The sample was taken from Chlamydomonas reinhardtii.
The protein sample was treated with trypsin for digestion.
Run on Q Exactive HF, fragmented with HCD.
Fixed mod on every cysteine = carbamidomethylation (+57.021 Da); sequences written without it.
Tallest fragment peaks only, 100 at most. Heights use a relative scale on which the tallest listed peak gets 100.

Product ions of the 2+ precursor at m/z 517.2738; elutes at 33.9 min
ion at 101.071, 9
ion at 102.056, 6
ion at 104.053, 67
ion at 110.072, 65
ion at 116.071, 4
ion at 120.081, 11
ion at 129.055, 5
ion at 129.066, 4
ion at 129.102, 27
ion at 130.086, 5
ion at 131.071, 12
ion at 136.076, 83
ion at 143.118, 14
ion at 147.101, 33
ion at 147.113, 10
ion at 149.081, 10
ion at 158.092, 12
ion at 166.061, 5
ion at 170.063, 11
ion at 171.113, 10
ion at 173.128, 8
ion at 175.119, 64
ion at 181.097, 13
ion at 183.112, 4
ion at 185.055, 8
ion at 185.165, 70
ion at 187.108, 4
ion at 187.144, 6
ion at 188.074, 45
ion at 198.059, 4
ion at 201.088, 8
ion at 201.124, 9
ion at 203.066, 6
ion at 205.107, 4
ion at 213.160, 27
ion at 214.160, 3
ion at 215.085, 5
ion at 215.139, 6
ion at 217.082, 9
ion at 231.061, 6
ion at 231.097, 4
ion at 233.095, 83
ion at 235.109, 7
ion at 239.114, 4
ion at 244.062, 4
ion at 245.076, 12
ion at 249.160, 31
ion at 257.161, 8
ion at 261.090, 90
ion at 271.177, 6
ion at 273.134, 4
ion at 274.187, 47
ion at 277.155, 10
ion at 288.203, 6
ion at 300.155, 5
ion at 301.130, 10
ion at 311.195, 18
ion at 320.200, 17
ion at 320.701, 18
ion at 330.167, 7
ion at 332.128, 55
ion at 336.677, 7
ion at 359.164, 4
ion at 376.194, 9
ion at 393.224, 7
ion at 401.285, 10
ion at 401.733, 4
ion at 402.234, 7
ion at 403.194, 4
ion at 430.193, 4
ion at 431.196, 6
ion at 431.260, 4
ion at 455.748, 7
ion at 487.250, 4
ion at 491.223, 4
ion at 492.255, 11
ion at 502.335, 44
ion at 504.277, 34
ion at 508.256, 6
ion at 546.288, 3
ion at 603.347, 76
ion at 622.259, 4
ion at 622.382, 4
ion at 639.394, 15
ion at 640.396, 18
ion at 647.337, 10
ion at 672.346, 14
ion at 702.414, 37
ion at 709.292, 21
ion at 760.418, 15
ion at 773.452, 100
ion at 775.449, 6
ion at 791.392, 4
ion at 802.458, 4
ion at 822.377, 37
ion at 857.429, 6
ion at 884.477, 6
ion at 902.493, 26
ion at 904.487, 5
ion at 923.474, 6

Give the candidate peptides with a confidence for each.
#1 MEAVVTEVR (prob. 99%)

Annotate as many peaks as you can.
- y1, 175.12
- y2, 274.19
- y4, 504.28
- y5, 603.35
- y6, 702.41
- y7, 773.45
- y8, 902.49
- b2, 261.09
- b3, 332.13
- b4, 431.20
- y1-NH3, 158.09
- y2-NH3, 257.16
- y4-NH3, 487.25
- y8-H2O, 884.48
- a2, 233.10
- int(AV-CO), 143.12
- int(AV), 171.11
- int(VT-CO), 173.13
- int(VT-H2O), 183.11
- int(EA), 201.09
- int(VT), 201.12
- int(TE), 231.10
- int(EAV), 300.16
- int(VTE), 330.17
- imm. E, 102.06
- imm. M, 104.05
Probable co-eluting peptide: DDYHTLLR (2+, m/z 516.76): b2 231.06, y2 288.20, y3 401.29, y4 502.34, y5 639.39, y6 802.46